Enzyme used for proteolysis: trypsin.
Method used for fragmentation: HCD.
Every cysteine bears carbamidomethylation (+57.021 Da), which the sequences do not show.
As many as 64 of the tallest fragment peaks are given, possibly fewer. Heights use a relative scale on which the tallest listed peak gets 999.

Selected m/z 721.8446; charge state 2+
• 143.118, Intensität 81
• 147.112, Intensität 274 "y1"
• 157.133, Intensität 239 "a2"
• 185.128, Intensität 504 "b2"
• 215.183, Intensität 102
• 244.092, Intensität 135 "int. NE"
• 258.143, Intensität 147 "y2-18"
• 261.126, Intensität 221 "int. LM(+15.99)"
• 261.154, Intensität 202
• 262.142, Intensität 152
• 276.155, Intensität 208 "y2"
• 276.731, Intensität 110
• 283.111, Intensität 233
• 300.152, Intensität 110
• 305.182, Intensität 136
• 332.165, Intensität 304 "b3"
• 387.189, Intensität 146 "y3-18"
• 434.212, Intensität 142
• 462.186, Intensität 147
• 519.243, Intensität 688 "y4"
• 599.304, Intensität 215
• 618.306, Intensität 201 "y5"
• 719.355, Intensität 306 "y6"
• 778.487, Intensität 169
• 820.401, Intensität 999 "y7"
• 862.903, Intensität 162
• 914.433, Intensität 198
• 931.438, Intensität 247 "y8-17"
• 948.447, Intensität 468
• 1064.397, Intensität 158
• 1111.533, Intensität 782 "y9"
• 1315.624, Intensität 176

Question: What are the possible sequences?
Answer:
1. ALM(+15.99)YQTTVNEEK [near certain]

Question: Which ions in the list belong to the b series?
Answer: b2 and b3.

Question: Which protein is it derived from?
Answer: MBL fold metallo-hydrolase (B9G79_12305, A0A1Z3N9Z7, Bdellovibrio bacteriovorus), residues 213 to 224.